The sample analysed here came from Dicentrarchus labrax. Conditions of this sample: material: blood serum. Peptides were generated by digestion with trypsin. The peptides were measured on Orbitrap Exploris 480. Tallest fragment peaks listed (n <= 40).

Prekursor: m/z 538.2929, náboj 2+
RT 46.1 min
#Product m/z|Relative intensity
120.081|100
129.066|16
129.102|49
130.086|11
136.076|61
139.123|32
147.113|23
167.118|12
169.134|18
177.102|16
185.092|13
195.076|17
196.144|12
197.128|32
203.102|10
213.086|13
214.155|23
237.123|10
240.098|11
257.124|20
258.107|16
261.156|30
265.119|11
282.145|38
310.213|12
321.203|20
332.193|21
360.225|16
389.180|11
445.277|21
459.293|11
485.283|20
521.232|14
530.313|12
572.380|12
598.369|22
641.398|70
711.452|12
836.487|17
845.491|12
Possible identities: {"ETGFPVIANK": 0.99}
PTMs: none
Chemical formula: C49H78N12O15
Mass error: +0.3 ppm
Intensity explained: 44%
Bond coverage: 6 of 9
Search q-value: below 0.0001
Source protein: Plasminogen (plg, A0A8C4EPU0)
Assignments: 120.081 -> imm F, 641.398 -> y6, 129.102 -> y1-H2O, 261.156 -> y2, 147.113 -> y1, 445.277 -> y4, 332.193 -> y3, 321.203 -> y6 2+, 213.086 -> b2-H2O, 845.491 -> y8, 310.213 -> int. PVI, 130.086 -> y1-NH3, 203.102 -> a2